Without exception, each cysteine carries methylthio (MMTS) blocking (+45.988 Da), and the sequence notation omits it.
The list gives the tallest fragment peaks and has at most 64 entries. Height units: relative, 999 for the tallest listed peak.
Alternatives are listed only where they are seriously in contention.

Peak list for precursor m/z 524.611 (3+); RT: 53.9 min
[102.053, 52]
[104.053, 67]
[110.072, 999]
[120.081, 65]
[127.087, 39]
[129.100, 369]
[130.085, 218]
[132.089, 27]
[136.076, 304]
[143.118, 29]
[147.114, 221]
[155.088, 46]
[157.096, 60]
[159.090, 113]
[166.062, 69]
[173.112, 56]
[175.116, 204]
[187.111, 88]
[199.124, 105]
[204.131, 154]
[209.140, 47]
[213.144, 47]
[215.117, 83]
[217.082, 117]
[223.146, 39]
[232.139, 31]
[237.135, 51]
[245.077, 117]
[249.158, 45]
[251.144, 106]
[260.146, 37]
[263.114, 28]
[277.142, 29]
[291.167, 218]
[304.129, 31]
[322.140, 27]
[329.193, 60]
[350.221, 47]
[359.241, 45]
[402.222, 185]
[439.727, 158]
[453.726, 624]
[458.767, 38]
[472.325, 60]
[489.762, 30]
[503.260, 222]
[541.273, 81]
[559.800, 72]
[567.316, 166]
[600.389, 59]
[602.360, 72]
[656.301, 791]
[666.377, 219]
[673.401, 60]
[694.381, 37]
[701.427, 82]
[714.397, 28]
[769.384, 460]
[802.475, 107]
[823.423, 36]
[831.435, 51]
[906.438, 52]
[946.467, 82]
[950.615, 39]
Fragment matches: y1+ +K 147.114 | y2+ +G 204.131 | y3+ +S 291.167 | y5+ +LY 567.316 | y6+ +V 666.377 | y7++ +H 402.222 | y8++ +I 458.767 | b3+ +ATR 329.193 | b5+ +PD 541.273 | b6+ +D 656.301 | b7+ +I 769.384 | b8+ +H 906.438 | b8++ 453.726 | b9++ +V 503.260 | b10++ +L 559.800 | y1-NH3+ 130.085 | y2-NH3+ 187.111 | internal HV-CO 209.140 | internal HV 237.135 | internal IHV 350.221 | immonium H 110.072 | immonium Y 136.076
Sequences that fit:
1. ATRPDDIHVLYSGK | 99%
Modified residues: none
Molecular formula: C69H110N20O22
Calculated mass: 1570.8104 Da
Intensity explained: 64%
Cleavages seen: 10 of 13
Source protein: Aminopeptidase like 1 (NPEPL1, F1NSZ4)
Position in protein: 321-334
Measured neutral mass: 1570.811 Da
Residues the ladder does not order: A1-R3, P4-D5

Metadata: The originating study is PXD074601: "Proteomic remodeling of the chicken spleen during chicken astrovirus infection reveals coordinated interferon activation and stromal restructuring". Organism: Gallus gallus. The sample: strain: specific-pathogen-free White Leghorn; material: spleen; time: 4 days post-infection. Peptides were produced with trypsin as the protease. Spectra from Q Exactive.